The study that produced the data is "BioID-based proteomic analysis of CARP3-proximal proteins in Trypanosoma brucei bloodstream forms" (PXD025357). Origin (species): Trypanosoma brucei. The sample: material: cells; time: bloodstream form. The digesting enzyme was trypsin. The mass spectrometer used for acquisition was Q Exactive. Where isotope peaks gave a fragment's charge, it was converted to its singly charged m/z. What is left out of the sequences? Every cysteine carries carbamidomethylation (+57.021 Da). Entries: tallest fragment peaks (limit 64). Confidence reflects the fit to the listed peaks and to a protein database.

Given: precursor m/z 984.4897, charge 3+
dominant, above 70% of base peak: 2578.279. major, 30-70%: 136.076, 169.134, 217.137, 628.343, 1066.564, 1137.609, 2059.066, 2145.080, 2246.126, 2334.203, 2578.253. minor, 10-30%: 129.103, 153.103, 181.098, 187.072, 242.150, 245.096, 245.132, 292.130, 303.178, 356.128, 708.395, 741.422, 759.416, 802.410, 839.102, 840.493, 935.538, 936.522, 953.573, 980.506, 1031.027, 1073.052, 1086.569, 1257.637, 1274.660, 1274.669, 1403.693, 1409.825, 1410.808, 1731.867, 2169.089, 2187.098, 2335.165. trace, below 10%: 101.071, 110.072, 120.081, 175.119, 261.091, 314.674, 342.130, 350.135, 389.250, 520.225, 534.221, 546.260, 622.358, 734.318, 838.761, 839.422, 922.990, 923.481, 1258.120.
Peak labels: 175.12 y1, 389.25 y3, 708.40 y6, 935.54 y9, 1066.56 y10, 1137.61 y11, 1274.67 y12, 1403.69 y13, 802.41 y15++, 1731.87 y16, 922.99 y17++, 980.51 y18++, 2059.07 y19, 2187.10 y20, 2334.20 y21, 2578.28 y23, 245.13 b2, 1257.64 y12-NH3, 2169.09 y20-H2O, 217.14 a2, 242.15 internal IQ, 245.10 internal PM[+15.9949], 261.09 internal ME, 520.23 internal PM[+15.9949]FQ, 734.32 internal PM[+15.9949]FQVD, 101.07 Imm-Q, 110.07 Imm-H, 120.08 Imm-F, 136.08 Imm-Y
Top hit: LMEPM[+15.9949]FQVDIQTVEHAMGGIYGVLTR
Confidence: firm, 98%
Also possible: none
PTMs: oxidation on M5
Elemental formula: C130H207N33O39S3
Calculated monoisotopic mass: 2950.4391 Da
Mass error: +2.8 ppm
Cleavages seen: 17 of 25
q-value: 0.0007
Neutral mass: 2950.447 Da
Order not fixed by the main ion series: L1-M2, P4-M5, T12-V13, G18-I20, Y21-V23, L24-T25